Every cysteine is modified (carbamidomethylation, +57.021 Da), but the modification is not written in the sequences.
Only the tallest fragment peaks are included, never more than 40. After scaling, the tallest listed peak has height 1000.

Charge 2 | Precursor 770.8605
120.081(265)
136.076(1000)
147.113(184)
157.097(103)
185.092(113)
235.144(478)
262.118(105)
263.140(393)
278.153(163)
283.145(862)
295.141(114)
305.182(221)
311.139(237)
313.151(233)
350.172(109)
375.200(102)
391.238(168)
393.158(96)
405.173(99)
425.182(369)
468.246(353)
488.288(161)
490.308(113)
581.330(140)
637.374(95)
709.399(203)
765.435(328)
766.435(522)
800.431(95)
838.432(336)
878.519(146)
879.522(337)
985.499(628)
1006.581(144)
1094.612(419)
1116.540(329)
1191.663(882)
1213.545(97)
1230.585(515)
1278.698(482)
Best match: YFNMFEQIYSAK
Assignment confidence: 0.99
Not ruled out: -
Modifications: none
Molecular formula: C73H101N15O20S
Calculated mass: 1539.7068 Da
Mass error: -0.2 ppm
Explained intensity: 48%
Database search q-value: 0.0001
Source protein: Uncharacterized protein LOC113498285 (LOC113498285, A0A7E5W162)
Peaks accounted for: 136.076: immonium Y; 283.145: a2+; 985.499: y8+; 1230.585: y10+; 425.182: b3+; 468.246: y4+; 838.432: y7+; 1116.540: y9+; 120.081: immonium F; 311.139: b2+; 305.182: y3+; 147.113: y1+; 581.330: y5+; 262.118: internal FN; 393.158: internal FNM

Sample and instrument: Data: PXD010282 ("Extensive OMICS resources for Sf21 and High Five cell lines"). The study's record names Spodoptera frugiperda and Trichoplusia ni. Recorded for this sample: strain: High Five; material: cells; extract: tryptic peptides, high pH reversed-phase prefractionated; method: MaxQuant Andromeda peak list, HCD FTMS. Proteins were subjected to digestion with trypsin. Peaks come from MaxQuant's processed lists, in which most multiply charged fragments are given as 1+.